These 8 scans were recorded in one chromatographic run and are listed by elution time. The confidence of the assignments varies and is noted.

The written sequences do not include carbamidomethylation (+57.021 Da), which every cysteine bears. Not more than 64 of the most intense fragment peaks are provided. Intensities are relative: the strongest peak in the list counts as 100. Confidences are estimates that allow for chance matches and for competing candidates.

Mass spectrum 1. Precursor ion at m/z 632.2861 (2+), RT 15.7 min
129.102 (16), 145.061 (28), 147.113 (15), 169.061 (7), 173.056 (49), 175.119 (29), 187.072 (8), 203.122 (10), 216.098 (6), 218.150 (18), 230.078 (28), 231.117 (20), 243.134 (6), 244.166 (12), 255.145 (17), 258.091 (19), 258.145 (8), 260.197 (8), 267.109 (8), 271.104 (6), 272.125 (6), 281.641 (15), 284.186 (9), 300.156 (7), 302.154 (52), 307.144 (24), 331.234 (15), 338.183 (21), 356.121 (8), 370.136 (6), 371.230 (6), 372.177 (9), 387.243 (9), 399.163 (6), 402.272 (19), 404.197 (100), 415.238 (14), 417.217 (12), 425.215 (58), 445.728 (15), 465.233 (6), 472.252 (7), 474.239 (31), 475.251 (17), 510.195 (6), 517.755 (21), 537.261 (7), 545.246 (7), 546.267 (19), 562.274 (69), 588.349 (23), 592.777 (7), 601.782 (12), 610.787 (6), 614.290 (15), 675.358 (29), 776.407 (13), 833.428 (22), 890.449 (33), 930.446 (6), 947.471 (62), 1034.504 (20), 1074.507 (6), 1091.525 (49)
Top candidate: (carb)-EGSGGGTLHSYR (fairly high)
Chemical formula: C51H78N18O20 | Neutral mass: 1262.558 Da
Fragment matches:
129.102 16 ?
145.061 28 a1
147.113 15 ?
169.061 7 ?
173.056 49 b1
175.119 29 y1
187.072 8 ?
203.122 10 ?
216.098 6 int GGT
218.150 18 ?
230.078 28 b2
231.117 20 ?
243.134 6 ?
244.166 12 ?
255.145 17 ?
258.091 19 ?
258.145 8 ?
260.197 8 ?
267.109 8 ?
271.104 6 ?
272.125 6 ?
281.641 15 ?
284.186 9 ?
300.156 7 ?
302.154 52 ?
307.144 24 ?
331.234 15 ?
338.183 21 y2
356.121 8 b4-H2O
370.136 6 ?
371.230 6 ?
372.177 9 ?
387.243 9 ?
399.163 6 ?
402.272 19 ?
404.197 100 ?
415.238 14 ?
417.217 12 y7++
425.215 58 y3
445.728 15 y8++
465.233 6 y9-H2O++
472.252 7 ?
474.239 31 y9++
475.251 17 ?
510.195 6 ?
517.755 21 y10++
537.261 7 y11-H2O++
545.246 7 y4-NH3
546.267 19 y11++
562.274 69 y4
588.349 23 ?
592.777 7 ?
601.782 12 ?
610.787 6 ?
614.290 15 ?
675.358 29 y5
776.407 13 y6
833.428 22 y7
890.449 33 y8
930.446 6 y9-NH3
947.471 62 y9
1034.504 20 y10
1074.507 6 y11-NH3
1091.525 49 y11

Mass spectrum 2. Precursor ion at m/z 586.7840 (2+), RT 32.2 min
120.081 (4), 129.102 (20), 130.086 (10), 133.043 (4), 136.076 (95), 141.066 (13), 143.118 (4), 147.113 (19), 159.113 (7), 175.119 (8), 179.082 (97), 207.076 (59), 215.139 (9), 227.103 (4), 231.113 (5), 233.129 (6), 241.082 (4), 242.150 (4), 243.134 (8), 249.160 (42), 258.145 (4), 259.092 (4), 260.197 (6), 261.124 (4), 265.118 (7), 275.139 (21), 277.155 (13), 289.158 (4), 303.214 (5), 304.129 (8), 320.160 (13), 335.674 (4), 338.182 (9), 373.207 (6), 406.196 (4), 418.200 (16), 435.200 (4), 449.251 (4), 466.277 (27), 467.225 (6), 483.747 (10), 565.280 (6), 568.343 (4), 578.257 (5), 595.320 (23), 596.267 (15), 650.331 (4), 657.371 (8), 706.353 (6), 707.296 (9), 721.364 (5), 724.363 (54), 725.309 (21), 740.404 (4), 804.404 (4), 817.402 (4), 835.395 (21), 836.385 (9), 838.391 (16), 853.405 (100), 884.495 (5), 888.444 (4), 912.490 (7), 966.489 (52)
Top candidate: (carb)-YLEEEYRK (high)
Chemical formula: C52H77N13O18 | Neutral mass: 1171.553 Da
Fragment matches:
120.081 4 ?
129.102 20 y1-H2O
130.086 10 y1-NH3
133.043 4 ?
136.076 95 Y immonium
141.066 13 ?
143.118 4 ?
147.113 19 y1
159.113 7 ?
175.119 8 ?
179.082 97 a1
207.076 59 b1
215.139 9 int LE-CO
227.103 4 ?
231.113 5 ?
233.129 6 ?
241.082 4 int EE-H2O
242.150 4 ?
243.134 8 int LE
249.160 42 ?
258.145 4 ?
259.092 4 int EE
260.197 6 ?
261.124 4 ?
265.118 7 ?
275.139 21 ?
277.155 13 ?
289.158 4 y4-H2O++
303.214 5 y2
304.129 8 ?
320.160 13 b2
335.674 4 ?
338.182 9 ?
373.207 6 ?
406.196 4 ?
418.200 16 y6-H2O++
435.200 4 ?
449.251 4 y3-NH3
466.277 27 y3
467.225 6 ?
483.747 10 y7++
565.280 6 ?
568.343 4 ?
578.257 5 int EEYR
595.320 23 y4
596.267 15 ?
650.331 4 ?
657.371 8 ?
706.353 6 y5-H2O
707.296 9 ?
721.364 5 ?
724.363 54 y5
725.309 21 ?
740.404 4 ?
804.404 4 ?
817.402 4 ?
835.395 21 y6-H2O
836.385 9 y6-NH3
838.391 16 ?
853.405 100 y6
884.495 5 ?
888.444 4 ?
912.490 7 ?
966.489 52 y7

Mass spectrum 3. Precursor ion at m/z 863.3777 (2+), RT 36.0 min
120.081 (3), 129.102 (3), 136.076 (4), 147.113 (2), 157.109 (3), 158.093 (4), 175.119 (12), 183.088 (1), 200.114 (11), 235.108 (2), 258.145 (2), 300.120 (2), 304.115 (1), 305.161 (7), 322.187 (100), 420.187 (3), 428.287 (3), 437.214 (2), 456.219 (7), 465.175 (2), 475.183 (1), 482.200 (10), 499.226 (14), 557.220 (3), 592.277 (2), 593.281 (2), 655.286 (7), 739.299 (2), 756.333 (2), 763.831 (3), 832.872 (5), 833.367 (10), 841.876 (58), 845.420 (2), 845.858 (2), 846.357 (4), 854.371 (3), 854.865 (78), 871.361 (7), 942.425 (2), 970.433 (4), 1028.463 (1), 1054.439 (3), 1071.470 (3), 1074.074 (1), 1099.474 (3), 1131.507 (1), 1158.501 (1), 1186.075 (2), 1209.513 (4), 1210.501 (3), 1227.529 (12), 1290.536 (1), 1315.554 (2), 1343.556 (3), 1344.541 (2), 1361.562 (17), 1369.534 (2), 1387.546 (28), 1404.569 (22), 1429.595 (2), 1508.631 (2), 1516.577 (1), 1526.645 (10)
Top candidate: (carb)-RPSDQEVSESMDFR (high)
Chemical formula: C69H108N22O28S | Neutral mass: 1724.741 Da
Fragment matches:
120.081 3 F immonium
129.102 3 ?
136.076 4 ?
147.113 2 ?
157.109 3 y1-H2O
158.093 4 y1-NH3
175.119 12 y1
183.088 1 ?
200.114 11 b1
235.108 2 ?
258.145 2 ?
300.120 2 int PSD
304.115 1 int SES
305.161 7 y2-NH3
322.187 100 y2
420.187 3 y3-NH3
428.287 3 ?
437.214 2 y3
456.219 7 ?
465.175 2 ?
475.183 1 ?
482.200 10 b4-NH3
499.226 14 b4
557.220 3 int PSDQE
592.277 2 ?
593.281 2 ?
655.286 7 y5
739.299 2 b6-NH3
756.333 2 b6
763.831 3 y13++
832.872 5 ?
833.367 10 ?
841.876 58 ?
845.420 2 ?
845.858 2 ?
846.357 4 ?
854.371 3 prec-H2O++
854.865 78 prec-NH3++
871.361 7 y7
942.425 2 b8
970.433 4 y8
1028.463 1 ?
1054.439 3 b9-NH3
1071.470 3 b9
1074.074 1 ?
1099.474 3 y9
1131.507 1 ?
1158.501 1 b10
1186.075 2 ?
1209.513 4 y10-H2O
1210.501 3 y10-NH3
1227.529 12 y10
1290.536 1 ?
1315.554 2 ?
1343.556 3 ?
1344.541 2 ?
1361.562 17 ?
1369.534 2 ?
1387.546 28 b12-NH3
1404.569 22 b12
1429.595 2 y12
1508.631 2 y13-H2O
1516.577 1 ?
1526.645 10 y13

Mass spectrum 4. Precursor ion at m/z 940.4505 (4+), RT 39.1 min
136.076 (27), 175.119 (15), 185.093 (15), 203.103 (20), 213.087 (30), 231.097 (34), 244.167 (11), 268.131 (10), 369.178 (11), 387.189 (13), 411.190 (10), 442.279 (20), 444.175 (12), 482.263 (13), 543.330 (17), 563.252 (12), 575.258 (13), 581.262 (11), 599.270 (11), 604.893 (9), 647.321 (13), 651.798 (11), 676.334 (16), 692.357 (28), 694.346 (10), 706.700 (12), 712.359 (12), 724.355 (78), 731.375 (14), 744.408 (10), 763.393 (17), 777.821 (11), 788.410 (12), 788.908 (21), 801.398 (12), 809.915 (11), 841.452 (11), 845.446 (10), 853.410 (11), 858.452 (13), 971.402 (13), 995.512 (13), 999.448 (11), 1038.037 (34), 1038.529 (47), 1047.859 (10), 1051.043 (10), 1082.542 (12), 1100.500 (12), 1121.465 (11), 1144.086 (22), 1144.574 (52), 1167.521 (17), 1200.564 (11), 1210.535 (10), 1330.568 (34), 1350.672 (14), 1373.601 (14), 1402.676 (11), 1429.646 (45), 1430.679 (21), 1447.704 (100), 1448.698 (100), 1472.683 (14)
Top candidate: (carb)-TETSASPHCPVYVPDPTSTIKPGPNSHNSNTPGIR (fairly high)
Chemical formula: C159H248N48O56S | Neutral mass: 3757.773 Da
Fragment matches:
136.076 27 Y immonium
175.119 15 y1
185.093 15 ?
203.103 20 ?
213.087 30 ?
231.097 34 ?
244.167 11 ?
268.131 10 ?
369.178 11 ?
387.189 13 int PTST
411.190 10 int PDPT
442.279 20 y4
444.175 12 b4-H2O
482.263 13 ?
543.330 17 y5
563.252 12 ?
575.258 13 ?
581.262 11 ?
599.270 11 int PDPTST
604.893 9 ?
647.321 13 y12++
651.798 11 ?
676.334 16 ?
692.357 28 y20+++
694.346 10 ?
706.700 12 ?
712.359 12 ?
724.355 78 y14++
731.375 14 ?
744.408 10 y7
763.393 17 ?
777.821 11 ?
788.410 12 y15++
788.908 21 y15++ 13C
801.398 12 ?
809.915 11 ?
841.452 11 ?
845.446 10 ?
853.410 11 ?
858.452 13 y8
971.402 13 ?
995.512 13 y9
999.448 11 ?
1038.037 34 y20++
1038.529 47 ?
1047.859 10 ?
1051.043 10 ?
1082.542 12 y10
1100.500 12 ?
1121.465 11 ?
1144.086 22 y22++
1144.574 52 ?
1167.521 17 ?
1200.564 11 ?
1210.535 10 b11
1330.568 34 ?
1350.672 14 y13
1373.601 14 b12
1402.676 11 ?
1429.646 45 ?
1430.679 21 y14-NH3
1447.704 100 y14
1448.698 100 y14 13C
1472.683 14 b13

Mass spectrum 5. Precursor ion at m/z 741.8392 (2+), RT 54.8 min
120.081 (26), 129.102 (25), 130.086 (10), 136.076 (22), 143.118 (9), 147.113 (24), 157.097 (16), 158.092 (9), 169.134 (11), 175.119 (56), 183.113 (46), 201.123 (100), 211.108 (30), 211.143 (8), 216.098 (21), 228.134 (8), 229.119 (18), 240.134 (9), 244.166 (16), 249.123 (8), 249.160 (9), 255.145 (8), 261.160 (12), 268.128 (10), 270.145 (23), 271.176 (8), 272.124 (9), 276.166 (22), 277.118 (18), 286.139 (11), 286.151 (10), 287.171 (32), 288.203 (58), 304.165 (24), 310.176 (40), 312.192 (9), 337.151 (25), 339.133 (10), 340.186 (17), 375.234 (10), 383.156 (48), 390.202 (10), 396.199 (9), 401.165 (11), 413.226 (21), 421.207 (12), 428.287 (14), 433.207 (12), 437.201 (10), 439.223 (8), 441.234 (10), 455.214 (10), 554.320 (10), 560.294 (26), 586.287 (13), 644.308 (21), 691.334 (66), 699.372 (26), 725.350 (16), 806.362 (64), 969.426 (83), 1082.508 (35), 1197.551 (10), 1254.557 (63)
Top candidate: EVGN(deam)LYDMFHTR (high)
Chemical formula: C65H95N17O21S | Neutral mass: 1481.664 Da
Fragment matches:
120.081 26 F immonium
129.102 25 int VG-CO
130.086 10 ?
136.076 22 Y immonium
143.118 9 ?
147.113 24 ?
157.097 16 int VG
158.092 9 y1-NH3
169.134 11 ?
175.119 56 y1
183.113 46 ?
201.123 100 a2
211.108 30 b2-H2O
211.143 8 ?
216.098 21 ?
228.134 8 ?
229.119 18 b2
240.134 9 ?
244.166 16 ?
249.123 8 ?
249.160 9 ?
255.145 8 ?
261.160 12 ?
268.128 10 b3-H2O
270.145 23 ?
271.176 8 ?
272.124 9 int VGN(deam)
276.166 22 y2
277.118 18 ?
286.139 11 b3
286.151 10 ?
287.171 32 ?
288.203 58 ?
304.165 24 ?
310.176 40 ?
312.192 9 ?
337.151 25 ?
339.133 10 ?
340.186 17 ?
375.234 10 ?
383.156 48 b4-H2O
390.202 10 ?
396.199 9 y3-NH3
401.165 11 b4
413.226 21 y3
421.207 12 ?
428.287 14 ?
433.207 12 ?
437.201 10 ?
439.223 8 ?
441.234 10 ?
455.214 10 ?
554.320 10 ?
560.294 26 y4
586.287 13 ?
644.308 21 ?
691.334 66 y5
699.372 26 ?
725.350 16 ?
806.362 64 y6
969.426 83 y7
1082.508 35 y8
1197.551 10 ?
1254.557 63 y10

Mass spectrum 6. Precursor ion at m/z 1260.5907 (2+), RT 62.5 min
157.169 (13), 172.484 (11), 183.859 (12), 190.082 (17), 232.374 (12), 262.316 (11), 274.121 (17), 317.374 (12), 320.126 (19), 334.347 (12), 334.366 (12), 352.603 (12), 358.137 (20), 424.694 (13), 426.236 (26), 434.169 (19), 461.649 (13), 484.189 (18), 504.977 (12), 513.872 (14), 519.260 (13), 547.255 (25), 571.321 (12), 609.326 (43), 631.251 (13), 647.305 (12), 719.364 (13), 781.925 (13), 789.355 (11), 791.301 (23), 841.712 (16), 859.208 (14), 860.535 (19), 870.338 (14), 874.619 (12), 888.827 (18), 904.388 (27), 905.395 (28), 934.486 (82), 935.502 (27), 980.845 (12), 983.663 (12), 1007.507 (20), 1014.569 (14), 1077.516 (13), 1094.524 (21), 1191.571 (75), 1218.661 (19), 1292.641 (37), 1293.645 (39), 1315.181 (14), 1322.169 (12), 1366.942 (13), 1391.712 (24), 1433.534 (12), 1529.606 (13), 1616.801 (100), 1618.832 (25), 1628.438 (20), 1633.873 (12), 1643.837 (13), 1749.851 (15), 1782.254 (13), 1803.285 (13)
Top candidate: DGGQN(deam)GFNIPQVTPCPEVGEYLK (medium); alternatively DGGQNGFN(deam)IPQVTPCPEVGEYLK (very low)
Neutral mass: 2519.167 Da
Fragment matches, assuming the first:
157.169 13 ?
172.484 11 ?
183.859 12 ?
190.082 17 ?
232.374 12 ?
262.316 11 ?
274.121 17 ?
317.374 12 ?
320.126 19 int N(deam)GF
334.347 12 ?
334.366 12 ?
352.603 12 ?
358.137 20 b4
424.694 13 ?
426.236 26 int PQVT
434.169 19 int N(deam)GFN
461.649 13 ?
484.189 18 int PCPE
504.977 12 ?
513.872 14 ?
519.260 13 ?
547.255 25 ?
571.321 12 ?
609.326 43 y5
631.251 13 ?
647.305 12 ?
719.364 13 ?
781.925 13 ?
789.355 11 ?
791.301 23 b8
841.712 16 ?
859.208 14 ?
860.535 19 ?
870.338 14 ?
874.619 12 ?
888.827 18 ?
904.388 27 b9
905.395 28 b9 13C
934.486 82 y8
935.502 27 ?
980.845 12 ?
983.663 12 ?
1007.507 20 ?
1014.569 14 ?
1077.516 13 y9-NH3
1094.524 21 y9
1191.571 75 y10
1218.661 19 ?
1292.641 37 y11
1293.645 39 y11 13C
1315.181 14 ?
1322.169 12 ?
1366.942 13 ?
1391.712 24 y12
1433.534 12 ?
1529.606 13 ?
1616.801 100 y14
1618.832 25 ?
1628.438 20 ?
1633.873 12 ?
1643.837 13 ?
1749.851 15 ?
1782.254 13 ?
1803.285 13 ?

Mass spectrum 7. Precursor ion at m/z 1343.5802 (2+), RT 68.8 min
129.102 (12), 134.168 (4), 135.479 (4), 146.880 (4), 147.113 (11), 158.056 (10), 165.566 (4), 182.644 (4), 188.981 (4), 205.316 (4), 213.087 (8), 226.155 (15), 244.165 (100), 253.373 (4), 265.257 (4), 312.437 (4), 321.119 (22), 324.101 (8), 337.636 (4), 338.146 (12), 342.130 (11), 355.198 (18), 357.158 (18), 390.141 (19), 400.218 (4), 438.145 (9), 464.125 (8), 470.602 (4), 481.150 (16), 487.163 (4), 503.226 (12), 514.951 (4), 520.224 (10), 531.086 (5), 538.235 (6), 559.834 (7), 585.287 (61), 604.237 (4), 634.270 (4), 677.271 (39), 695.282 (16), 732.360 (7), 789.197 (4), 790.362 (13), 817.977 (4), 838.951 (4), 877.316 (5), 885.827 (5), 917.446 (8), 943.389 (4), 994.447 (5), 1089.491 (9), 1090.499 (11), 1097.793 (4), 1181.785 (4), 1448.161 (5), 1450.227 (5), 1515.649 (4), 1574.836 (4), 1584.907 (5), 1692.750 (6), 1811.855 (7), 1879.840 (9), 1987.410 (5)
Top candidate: (carb)-NYCLTLWCENTVGDQGFPDEPK (high)
Chemical formula: C116H168N30O40S2 | Neutral mass: 2685.146 Da
Fragment matches:
129.102 12 y1-H2O
134.168 4 ?
135.479 4 ?
146.880 4 ?
147.113 11 y1
158.056 10 b1
165.566 4 ?
182.644 4 ?
188.981 4 ?
205.316 4 ?
213.087 8 int PD
226.155 15 y2-H2O
244.165 100 y2
253.373 4 ?
265.257 4 ?
312.437 4 ?
321.119 22 b2
324.101 8 int YC
337.636 4 ?
338.146 12 ?
342.130 11 int PDE
355.198 18 y3-H2O
357.158 18 ?
390.141 19 ?
400.218 4 ?
438.145 9 ?
464.125 8 b3-NH3
470.602 4 ?
481.150 16 b3
487.163 4 ?
503.226 12 ?
514.951 4 ?
520.224 10 ?
531.086 5 ?
538.235 6 int YCLT
559.834 7 ?
585.287 61 y5
604.237 4 ?
634.270 4 ?
677.271 39 b5-H2O
695.282 16 b5
732.360 7 y6
789.197 4 ?
790.362 13 b6-H2O
817.977 4 ?
838.951 4 ?
877.316 5 ?
885.827 5 ?
917.446 8 y8
943.389 4 ?
994.447 5 b7
1089.491 9 y10
1090.499 11 y10 13C
1097.793 4 ?
1181.785 4 ?
1448.161 5 ?
1450.227 5 ?
1515.649 4 y14-NH3
1574.836 4 ?
1584.907 5 ?
1692.750 6 ?
1811.855 7 ?
1879.840 9 ?
1987.410 5 ?

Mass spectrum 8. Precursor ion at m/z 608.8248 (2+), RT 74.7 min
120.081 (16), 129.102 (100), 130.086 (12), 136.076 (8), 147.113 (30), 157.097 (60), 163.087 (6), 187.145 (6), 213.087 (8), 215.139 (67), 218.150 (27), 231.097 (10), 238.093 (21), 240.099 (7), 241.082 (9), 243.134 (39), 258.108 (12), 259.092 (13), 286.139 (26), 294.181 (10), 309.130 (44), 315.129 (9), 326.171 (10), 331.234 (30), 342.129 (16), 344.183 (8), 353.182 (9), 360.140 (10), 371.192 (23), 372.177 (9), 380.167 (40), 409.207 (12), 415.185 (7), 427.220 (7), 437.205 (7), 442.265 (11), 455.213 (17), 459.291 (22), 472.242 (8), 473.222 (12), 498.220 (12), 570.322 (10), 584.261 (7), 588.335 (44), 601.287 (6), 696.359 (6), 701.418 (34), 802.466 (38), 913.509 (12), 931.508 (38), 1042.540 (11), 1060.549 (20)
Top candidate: (carb)-LEETLEQLAK (fairly high)
Chemical formula: C52H89N13O20 | Neutral mass: 1215.635 Da
Fragment matches:
120.081 16 ?
129.102 100 a1
130.086 12 y1-NH3
136.076 8 ?
147.113 30 y1
157.097 60 b1
163.087 6 ?
187.145 6 int TL-CO
213.087 8 int ET-H2O
215.139 67 int TL
218.150 27 y2
231.097 10 int ET
238.093 21 ?
240.099 7 int EQ-H2O
241.082 9 int EE-H2O
243.134 39 int LE
258.108 12 int EQ
259.092 13 int EE
286.139 26 b2
294.181 10 ?
309.130 44 ?
315.129 9 ?
326.171 10 int ETL-H2O
331.234 30 y3
342.129 16 int EET-H2O
344.183 8 int ETL
353.182 9 int LEQ-H2O
360.140 10 int EET
371.192 23 int LEQ
372.177 9 ?
380.167 40 ?
409.207 12 ?
415.185 7 b3
427.220 7 ?
437.205 7 ?
442.265 11 y4-NH3
455.213 17 ?
459.291 22 y4
472.242 8 int TLEQ
473.222 12 int EETL
498.220 12 b4-H2O
570.322 10 y5-H2O
584.261 7 ?
588.335 44 y5
601.287 6 ?
696.359 6 ?
701.418 34 y6
802.466 38 y7
913.509 12 ?
931.508 38 y8
1042.540 11 y9-H2O
1060.549 20 y9

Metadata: The sample is from Homo sapiens. The sample: clinical group: histologically normal; time: adult; material: monocytes; extract: basic reversed-phase peptide fractionation; method: basic reversed-phase fractionation, LTQ Orbitrap Elite; fraction: 12. Enzymatic digestion was performed using trypsin. These are HCD spectra.